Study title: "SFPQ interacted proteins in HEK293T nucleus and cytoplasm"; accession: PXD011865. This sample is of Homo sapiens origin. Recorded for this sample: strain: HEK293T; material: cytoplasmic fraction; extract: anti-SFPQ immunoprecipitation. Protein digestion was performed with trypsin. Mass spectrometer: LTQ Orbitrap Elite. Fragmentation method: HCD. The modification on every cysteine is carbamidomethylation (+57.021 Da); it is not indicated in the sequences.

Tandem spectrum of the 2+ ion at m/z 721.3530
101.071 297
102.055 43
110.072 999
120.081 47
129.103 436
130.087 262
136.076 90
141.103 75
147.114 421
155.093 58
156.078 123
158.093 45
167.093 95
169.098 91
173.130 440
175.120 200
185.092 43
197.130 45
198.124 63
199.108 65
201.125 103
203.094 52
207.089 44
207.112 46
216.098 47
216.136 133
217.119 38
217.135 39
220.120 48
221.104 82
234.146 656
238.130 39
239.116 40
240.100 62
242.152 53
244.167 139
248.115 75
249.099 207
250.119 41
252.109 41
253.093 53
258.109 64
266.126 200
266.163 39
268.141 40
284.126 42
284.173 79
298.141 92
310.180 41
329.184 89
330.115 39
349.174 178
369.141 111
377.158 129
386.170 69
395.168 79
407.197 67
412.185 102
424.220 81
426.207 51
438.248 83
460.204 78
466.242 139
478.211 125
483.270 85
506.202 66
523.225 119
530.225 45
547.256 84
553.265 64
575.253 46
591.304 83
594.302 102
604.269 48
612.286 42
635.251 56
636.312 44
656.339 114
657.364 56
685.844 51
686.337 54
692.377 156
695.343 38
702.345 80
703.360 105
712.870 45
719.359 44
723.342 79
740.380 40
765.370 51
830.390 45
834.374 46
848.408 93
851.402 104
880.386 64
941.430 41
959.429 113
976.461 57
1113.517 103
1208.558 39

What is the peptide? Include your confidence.
SLQHQEQLEDSK
Confidence in the match: confident

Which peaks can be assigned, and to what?
101.07 immonium Q, 102.06 immonium E, 110.07 immonium H, 129.10 y1-18, 130.09 y1-17, 147.11 y1, 173.13 a2, 201.13 b2, 216.14 y2-18, 217.12 y2-17, 234.15 y2, 238.13 int(QH-28), 240.10 int(QE-18), 242.15 int(LQ), 258.11 int(QE), 266.13 int(QH), 329.18 b3, 349.17 y3, 377.16 int(HQE-18), 386.17 int(QEQ), 395.17 int(HQE), 426.21 b7(2+), 438.25 a4, 460.20 y4-18, 466.24 b4, 478.21 y4, 523.23 int(QHQE), 591.30 y5, 594.30 b5, 612.29 y10-18(2+), 719.36 y6, 723.34 b6, 830.39 y7-18, 834.37 b7-17, 848.41 y7, 851.40 b7, 959.43 y8-17, 976.46 y8, 1113.52 y9, 1208.56 b10

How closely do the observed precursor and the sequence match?
The theoretical m/z is 721.3495, which gives an error of +4.8 ppm.

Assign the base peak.
mz=110.072; ion=immonium H; description=the immonium ion of histidine